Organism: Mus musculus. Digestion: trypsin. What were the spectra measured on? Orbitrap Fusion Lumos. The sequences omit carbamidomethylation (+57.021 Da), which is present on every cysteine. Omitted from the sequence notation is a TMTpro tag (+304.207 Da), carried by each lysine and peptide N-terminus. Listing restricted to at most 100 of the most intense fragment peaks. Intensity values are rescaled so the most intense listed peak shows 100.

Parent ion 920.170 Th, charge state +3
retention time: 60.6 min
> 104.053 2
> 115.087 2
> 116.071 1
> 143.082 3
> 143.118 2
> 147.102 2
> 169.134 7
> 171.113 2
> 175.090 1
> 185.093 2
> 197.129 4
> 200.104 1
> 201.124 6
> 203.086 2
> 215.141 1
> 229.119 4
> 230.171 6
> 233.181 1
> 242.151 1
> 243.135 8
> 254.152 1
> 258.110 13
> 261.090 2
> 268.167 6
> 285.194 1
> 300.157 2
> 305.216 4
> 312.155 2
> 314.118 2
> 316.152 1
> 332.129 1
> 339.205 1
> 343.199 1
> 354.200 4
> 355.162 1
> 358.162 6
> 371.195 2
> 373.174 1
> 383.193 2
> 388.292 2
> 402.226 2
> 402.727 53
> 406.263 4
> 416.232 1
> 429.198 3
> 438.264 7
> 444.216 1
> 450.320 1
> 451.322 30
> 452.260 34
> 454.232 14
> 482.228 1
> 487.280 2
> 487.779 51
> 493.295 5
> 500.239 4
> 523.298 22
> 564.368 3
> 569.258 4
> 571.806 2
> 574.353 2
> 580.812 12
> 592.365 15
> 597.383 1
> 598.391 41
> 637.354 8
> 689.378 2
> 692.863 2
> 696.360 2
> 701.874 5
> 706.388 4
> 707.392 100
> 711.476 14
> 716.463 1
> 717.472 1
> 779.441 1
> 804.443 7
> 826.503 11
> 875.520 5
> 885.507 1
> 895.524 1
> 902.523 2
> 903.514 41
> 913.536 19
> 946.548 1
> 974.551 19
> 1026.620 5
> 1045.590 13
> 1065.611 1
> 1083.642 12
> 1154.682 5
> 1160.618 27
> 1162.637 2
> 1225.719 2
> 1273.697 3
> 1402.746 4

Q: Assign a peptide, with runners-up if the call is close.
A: TSVDPVAADLEMAAGLSDIFK
Est. probability: 0.99

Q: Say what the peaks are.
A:
imm. M 104.053
int AA-CO 115.087
int AA 143.082
int VA-CO 143.118
int PV-CO 169.134
int VA 171.113
int MA-CO 175.090
int PV 197.129
int AAG 200.104
int LS 201.124
int MA 203.086
int LE-CO 215.141
int DL 229.119
int VAA 242.151
int LE 243.135
int AAD 258.110
int EM 261.090
int PVA 268.167
int ADL 300.157
cleaved tag 305.216
int VDP 312.155
int EMA-H2O 314.118
int LSD 316.152
int EMA 332.129
int PVAA 339.205
int DLE 358.162
int AADL 371.195
int GLSD 373.174
int DPVA 383.193
b1 406.263
int ADLE 429.198
y1 451.322
int PVAAD 454.232
b2 493.295
a3 564.368
b3-H2O 574.353
b3 592.365
y2 598.391
b4-H2O 689.378
b4 707.392
y3 711.476
b5 804.443
y4 826.503
a6 875.520
b6-H2O 885.507
y5-H2O 895.524
b6 903.514
y5 913.536
b7 974.551
y6 1026.620
b8 1045.590
y7 1083.642
y8 1154.682
b9 1160.618
y9 1225.719
b10 1273.697
b11 1402.746

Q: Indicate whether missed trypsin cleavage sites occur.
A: No missed sites.

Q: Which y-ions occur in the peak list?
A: y1, y2, y3, y4, y5, y6, y7, y8 and y9.

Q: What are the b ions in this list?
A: b1, b2, b3, b4, b5, b6, b7, b8, b9, b10 and b11.